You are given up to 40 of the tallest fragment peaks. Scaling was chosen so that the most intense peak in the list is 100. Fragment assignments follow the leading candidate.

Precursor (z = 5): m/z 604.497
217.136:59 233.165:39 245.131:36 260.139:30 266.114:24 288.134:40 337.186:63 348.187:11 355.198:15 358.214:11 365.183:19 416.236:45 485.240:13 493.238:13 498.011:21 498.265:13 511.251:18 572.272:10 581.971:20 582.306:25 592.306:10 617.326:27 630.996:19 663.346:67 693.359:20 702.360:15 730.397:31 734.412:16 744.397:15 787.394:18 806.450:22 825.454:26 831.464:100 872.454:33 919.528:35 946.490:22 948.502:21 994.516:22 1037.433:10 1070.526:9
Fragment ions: 348.187 = y4; 1070.526 = y10; 592.306 = y11++; 787.394 = y14++; 872.454 = y16++; 581.971 = y16+++; 630.996 = y17+++; 994.516 = y18++; 663.346 = y18+++; 511.251 = b5; 266.114 = b3-H2O; 365.183 = b4-H2O; 493.238 = b5-H2O; 582.306 = y16+++ isotope
Possible identities:
#1 EGPVQFEEDPFGLDKFLEEAKQHGGSK: 90%
Chemical formula: C135H200N34O45
Bond coverage: 8 of 26
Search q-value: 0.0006
Protein: SNW domain-containing protein 1 (Snw1, Q9CSN1)
Neutral mass: 3017.449 Da

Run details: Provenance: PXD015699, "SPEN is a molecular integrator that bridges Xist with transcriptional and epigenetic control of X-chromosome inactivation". Organism of origin: Mus musculus. The sample: material: nuclear extract; extract: GFP-trap immunoprecipitate. Proteins were subjected to digestion with trypsin. Spectra were recorded on Q Exactive HF-X using HCD fragmentation.